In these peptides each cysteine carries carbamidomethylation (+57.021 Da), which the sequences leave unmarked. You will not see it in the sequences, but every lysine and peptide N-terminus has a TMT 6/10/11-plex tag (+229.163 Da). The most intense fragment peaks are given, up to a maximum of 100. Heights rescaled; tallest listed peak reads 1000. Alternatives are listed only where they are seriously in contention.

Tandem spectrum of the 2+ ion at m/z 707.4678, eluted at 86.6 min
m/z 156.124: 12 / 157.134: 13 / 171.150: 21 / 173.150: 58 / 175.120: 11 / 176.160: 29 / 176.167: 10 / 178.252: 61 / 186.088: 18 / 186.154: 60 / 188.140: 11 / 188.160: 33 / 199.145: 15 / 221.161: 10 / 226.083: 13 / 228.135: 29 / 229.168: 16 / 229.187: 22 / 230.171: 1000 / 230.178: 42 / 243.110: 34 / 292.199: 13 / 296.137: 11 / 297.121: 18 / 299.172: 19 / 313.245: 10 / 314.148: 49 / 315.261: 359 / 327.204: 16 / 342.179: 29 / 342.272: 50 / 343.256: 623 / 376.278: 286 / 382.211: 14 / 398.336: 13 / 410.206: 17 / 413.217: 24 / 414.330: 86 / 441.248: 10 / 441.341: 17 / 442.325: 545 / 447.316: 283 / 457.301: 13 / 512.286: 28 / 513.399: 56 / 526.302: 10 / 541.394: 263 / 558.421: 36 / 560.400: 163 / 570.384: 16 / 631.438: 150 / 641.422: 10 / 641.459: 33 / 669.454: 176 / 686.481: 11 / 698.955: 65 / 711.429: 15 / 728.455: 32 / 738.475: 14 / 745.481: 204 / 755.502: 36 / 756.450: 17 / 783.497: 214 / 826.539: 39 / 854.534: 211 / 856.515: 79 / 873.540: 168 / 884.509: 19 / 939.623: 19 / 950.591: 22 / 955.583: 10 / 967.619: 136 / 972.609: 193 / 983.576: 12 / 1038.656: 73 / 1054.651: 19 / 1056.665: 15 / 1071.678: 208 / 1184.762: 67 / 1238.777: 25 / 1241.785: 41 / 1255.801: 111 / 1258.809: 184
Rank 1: IVVQNALAK (0.99)
Mods: only the fixed ones; Theoretical neutral mass: 1412.9121 Da; Bonds covered: 8 of 8; Protein match: PAS modulated sigma54 specific transcriptional regulator, Fis family (Dhaf_1867, B8FQL8); Position in protein: 659-667; Protein's organism: Desulfitobacterium hafniense; Precursor neutral mass: 1412.921 Da; Order not fixed by the main ion series: none
Peak annotations:
171.150: internal VV-28
186.088: internal NA
199.145: internal VV
228.135: internal VQ
230.171: tag ion
243.110: internal QN
299.172: internal NAL
314.148: internal QNA
315.261: a1
327.204: internal VVQ
342.179: internal VQN
343.256: b1
376.278: y1
413.217: internal VQNA
414.330: a2
441.248: internal VVQN
442.325: b2
447.316: y2
513.399: a3
541.394: b3
560.400: y3
631.438: y4
641.459: a4
669.454: b4
698.955: precursor-17(2+)
728.455: y5-17
745.481: y5
755.502: a5
783.497: b5
826.539: a6
854.534: b6
856.515: y6-17
873.540: y6
939.623: a7
950.591: b7-17
955.583: y7-17
967.619: b7
972.609: y7
1038.656: b8
1054.651: y8-17
1071.678: y8

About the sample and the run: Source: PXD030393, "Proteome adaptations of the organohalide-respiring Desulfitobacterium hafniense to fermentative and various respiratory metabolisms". The sample was sourced from Desulfitobacterium hafniense DCB-2. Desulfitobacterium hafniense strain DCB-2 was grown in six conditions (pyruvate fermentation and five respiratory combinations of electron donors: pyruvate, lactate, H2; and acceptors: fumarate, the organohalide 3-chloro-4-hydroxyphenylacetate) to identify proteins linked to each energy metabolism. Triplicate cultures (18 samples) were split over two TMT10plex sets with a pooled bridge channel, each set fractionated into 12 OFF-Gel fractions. Conditions of this sample: strain: DCB-2; material: cells; extract: OFF-Gel peptide fraction; fraction: 12. Peptides were generated by digestion with trypsin. Acquisition details: instrument Orbitrap Fusion Lumos, fragmentation HCD.